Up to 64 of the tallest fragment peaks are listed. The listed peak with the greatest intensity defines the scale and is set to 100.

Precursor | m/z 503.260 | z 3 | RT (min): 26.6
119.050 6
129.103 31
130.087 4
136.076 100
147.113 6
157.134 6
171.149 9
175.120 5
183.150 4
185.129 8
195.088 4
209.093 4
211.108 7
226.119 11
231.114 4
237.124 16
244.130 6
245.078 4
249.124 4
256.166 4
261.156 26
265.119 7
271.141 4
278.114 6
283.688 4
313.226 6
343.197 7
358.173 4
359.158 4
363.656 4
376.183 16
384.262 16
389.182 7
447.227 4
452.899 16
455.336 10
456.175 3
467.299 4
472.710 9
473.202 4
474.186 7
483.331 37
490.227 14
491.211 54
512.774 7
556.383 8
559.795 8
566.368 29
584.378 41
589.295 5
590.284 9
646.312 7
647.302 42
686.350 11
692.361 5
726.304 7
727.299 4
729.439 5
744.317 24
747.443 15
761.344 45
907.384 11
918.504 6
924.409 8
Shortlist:
1) KLAAVTYNGVDN(+0.98)NK - probable, 85%
Mods: deamidation on N12
Chemical formula: C65H106N18O23
Theoretical neutral mass: 1506.7678 Da
Matched intensity: 79%
Protein: Septin-7 (SEPTIN7, Q16181)
Observed mass: 1506.758 Da
Order not fixed by the main ion series: K1-A3
Ions assigned: y1-H2O = 129.103; y1-NH3 = 130.087; Imm-Y = 136.076; y1 = 147.113; int LA-CO = 157.134; int LA = 185.129; int TY-CO = 237.124; y2-NH3 = 244.130; int LAA = 256.166; y2 = 261.156; int TY = 265.119; int NGV = 271.141; int YN = 278.114; b6-H2O 2+ = 283.688; b3 = 313.226; int AAVT = 343.197; y3-H2O = 358.173; y3-NH3 = 359.158; y3 = 376.183; b4 = 384.262; a5 = 455.336; y4-H2O = 473.202; y4-NH3 = 474.186; b5 = 483.331; y4 = 491.211; a6 = 556.383; b6-H2O = 566.368; b6 = 584.378; y5 = 590.284; y6 = 647.302; b7-H2O = 729.439; y7-NH3 = 744.317; b7 = 747.443; y7 = 761.344; y8-NH3 = 907.384; b9 = 918.504; y8 = 924.409

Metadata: The sample was taken from Homo sapiens. Digest: trypsin. Dissociation method: HCD.